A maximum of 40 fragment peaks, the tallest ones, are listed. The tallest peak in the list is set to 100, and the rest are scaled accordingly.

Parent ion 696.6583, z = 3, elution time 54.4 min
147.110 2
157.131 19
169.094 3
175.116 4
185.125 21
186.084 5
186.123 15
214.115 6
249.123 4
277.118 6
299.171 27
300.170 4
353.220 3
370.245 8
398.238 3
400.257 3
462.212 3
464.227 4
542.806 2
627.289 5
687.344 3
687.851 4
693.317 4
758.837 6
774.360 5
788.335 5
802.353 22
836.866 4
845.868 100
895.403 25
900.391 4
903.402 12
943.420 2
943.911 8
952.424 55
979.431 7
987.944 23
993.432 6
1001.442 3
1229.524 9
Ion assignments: 464.227 (y4), 627.289 (y5 +Y), 774.360 (y6 +F), 903.402 (y7 +E), 1229.524 (y10 +PND), 693.317 (y11^2 +R), 758.837 (y12^2 +M), 802.353 (y13^2 +S), 845.868 (y14^2 +S), 895.403 (y15^2 +V), 952.424 (y16^2 +N), 987.944 (y17^2 +A), 299.171 (b3 +LAN), 398.238 (b4 +V), 836.866 (y14-H2O^2), 943.420 (y16-H2O^2), 943.911 (y16-NH3^2), 979.431 (y17-NH3^2), 370.245 (a4), 249.123 (int. EF-CO), 277.118 (int. EF), 462.212 (int. SSMR)
Best hit: LANVSSMRPNDEFYTMGR 0.99
Mods: none | Formula: C88H138N26O29S2 | Calculated monoisotopic mass: 2086.9564 Da | Precursor error: -1.6 ppm | Explained intensity: 75% | Bonds covered: 12 of 17 | From protein: Uncharacterized peroxidase-related enzyme (Pden_4592, A1BAW1) | Measured neutral mass: 2086.953 Da | Order not fixed by the main ion series: P9-D11, T15-R18

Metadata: This sample is of Paracoccus denitrificans SD1 origin. Cell pellets lysed in detergent with heat and sonication, reduced (TCEP), alkylated (iodoacetamide), SP3 cleanup and tryptic digest, C18 desalting; nanoLC C18 reversed-phase, Orbitrap, data-independent acquisition. Recorded for this sample: material: cells. The protein sample was treated with trypsin for digestion. Instrument: Orbitrap Exploris 480; fragmentation: HCD.